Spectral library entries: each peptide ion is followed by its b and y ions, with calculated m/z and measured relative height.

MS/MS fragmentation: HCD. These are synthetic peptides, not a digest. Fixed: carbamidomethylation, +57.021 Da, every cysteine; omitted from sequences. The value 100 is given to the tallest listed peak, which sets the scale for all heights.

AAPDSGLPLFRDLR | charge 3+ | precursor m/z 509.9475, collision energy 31
- 143.081, 10% [b2]
- 175.119, 4% [y1]
- 288.203, 79% [y2]
- 458.772, 11% [y7++]
- 515.314, 3% [y8++]
- 543.825, 12% [y9++]
- 587.341, 92% [y10++]
- 644.854, 100% [y11++]
- 693.380, 49% [y12++]
- 916.536, 1% [y7]

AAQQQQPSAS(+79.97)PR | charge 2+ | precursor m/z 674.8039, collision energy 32
- 143.081, 10% [b2]
- 175.119, 5% [y1]
- 271.140, 23% [b3]
- 272.172, 59% [y2]
- 399.199, 20% [b4]
- 439.170, 9% [y3]
- 527.257, 22% [b5]
- 655.316, 12% [b6]
- 694.292, 100% [y6]

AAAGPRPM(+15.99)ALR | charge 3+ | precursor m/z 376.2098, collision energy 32
- 143.081, 88% [b2]
- 175.119, 58% [y1]
- 214.119, 8% [b3]
- 311.177, 4% [b7++]
- 359.240, 8% [y3]
- 428.745, 25% [y7++]
- 457.255, 67% [y8++]
- 492.774, 100% [y9++]
- 528.293, 25% [y10++]
- 603.328, 17% [y5]

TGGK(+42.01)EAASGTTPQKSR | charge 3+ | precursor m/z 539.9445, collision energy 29
- 159.076, 20% [b2]
- 216.098, 4% [b3]
- 262.151, 3% [y2]
- 308.182, 23% [y5++]
- 358.706, 3% [y6++]
- 372.680, 3% [b8++]
- 386.203, 19% [b4]
- 409.230, 3% [y7++]
- 437.741, 14% [y8++]
- 481.257, 29% [y9++]
- 515.246, 4% [b5]
- 516.775, 29% [y10++]
- 518.305, 3% [y4]
- 552.294, 66% [y11++]
- 615.357, 52% [y5]
- 616.815, 100% [y12++]
- 701.868, 21% [y13++]
- 716.405, 13% [y6]
- 730.379, 50% [y14++]
- 758.889, 33% [y15++]
- 874.474, 11% [y8]
- 961.506, 12% [y9]
- 1032.543, 8% [y10]

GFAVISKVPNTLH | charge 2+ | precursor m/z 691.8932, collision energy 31
- 156.077, 97% [y1]
- 205.097, 28% [b2]
- 269.161, 12% [y2]
- 276.134, 100% [b3]
- 370.208, 5% [y3]
- 375.203, 53% [b4]
- 448.253, 7% [y8++]
- 484.251, 4% [y4]
- 488.287, 11% [b5]
- 504.795, 13% [y9++]
- 554.330, 13% [y10++]
- 557.816, 2% [b11++]
- 575.319, 6% [b6]
- 581.304, 81% [y5]
- 589.848, 12% [y11++]
- 663.382, 2% [y12++]
- 680.373, 24% [y6]
- 703.414, 4% [b7]
- 802.482, 26% [b8]
- 808.468, 16% [y7]
- 895.500, 54% [y8]
- 1008.584, 43% [y9]
- 1107.652, 7% [y10]
- 1114.625, 5% [b11]
- 1178.689, 4% [y11]
- 1227.710, 14% [b12]

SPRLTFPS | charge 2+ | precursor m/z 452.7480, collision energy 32
- 185.092, 8% [b2]
- 203.103, 100% [y2]
- 278.166, 2% [b5++]
- 341.193, 4% [b3]
- 350.171, 2% [y3]
- 454.277, 3% [b4]
- 555.325, 27% [b5]
- 702.393, 80% [b6]
- 720.404, 1% [y6]

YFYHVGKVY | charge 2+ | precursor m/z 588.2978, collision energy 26
- 182.081, 68% [y1]
- 281.150, 38% [y2]
- 311.139, 71% [b2]
- 351.700, 25% [y6++]
- 409.245, 6% [y3]
- 433.232, 67% [y7++]
- 448.227, 39% [b7++]
- 466.266, 39% [y4]
- 474.202, 6% [b3]
- 497.761, 100% [b8++]
- 506.766, 44% [y8++]
- 565.334, 40% [y5]
- 611.261, 47% [b4]
- 702.393, 84% [y6]
- 710.330, 70% [b5]
- 767.351, 25% [b6]
- 865.457, 93% [y7]
- 895.446, 85% [b7]
- 994.515, 39% [b8]
- 1012.525, 25% [y8]

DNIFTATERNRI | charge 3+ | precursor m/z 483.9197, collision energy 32
- 230.077, 30% [b2]
- 279.677, 2% [y4++]
- 343.161, 2% [b3]
- 394.722, 2% [y6++]
- 430.241, 7% [y7++]
- 480.765, 57% [y8++]
- 554.299, 100% [y9++]
- 610.841, 33% [y10++]